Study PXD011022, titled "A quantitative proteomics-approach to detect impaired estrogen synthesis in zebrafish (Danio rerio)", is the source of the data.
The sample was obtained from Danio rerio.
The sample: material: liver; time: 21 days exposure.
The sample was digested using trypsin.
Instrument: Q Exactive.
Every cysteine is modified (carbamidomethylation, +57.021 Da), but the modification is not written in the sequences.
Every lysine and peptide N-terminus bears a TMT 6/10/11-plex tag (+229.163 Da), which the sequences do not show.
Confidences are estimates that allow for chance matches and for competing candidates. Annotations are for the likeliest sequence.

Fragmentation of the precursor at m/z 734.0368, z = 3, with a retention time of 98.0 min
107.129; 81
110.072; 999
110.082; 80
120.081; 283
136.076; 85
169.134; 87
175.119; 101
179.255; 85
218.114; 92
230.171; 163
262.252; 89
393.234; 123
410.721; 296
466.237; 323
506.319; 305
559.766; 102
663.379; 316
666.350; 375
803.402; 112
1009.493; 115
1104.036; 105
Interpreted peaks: y1 (175.119), y9 (1009.493), b1 (393.234), b2 (506.319), b3 (666.350), b4 (803.402), b5++ (466.237), imm H (110.072), imm F (120.081), imm Y (136.076), tag ion (230.171)
Match: YLCHQLFASFDELATR
Certainty: 90%
Modifications: only the fixed ones; Chemical formula: C97[13C]4H151N24[15N]O28S; Monoisotopic mass: 2199.0986 Da; Mass error: -4.5 ppm; Share of listed intensity explained: 69%; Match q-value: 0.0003; Protein's organism: Danio rerio; Observed mass: 2199.089 Da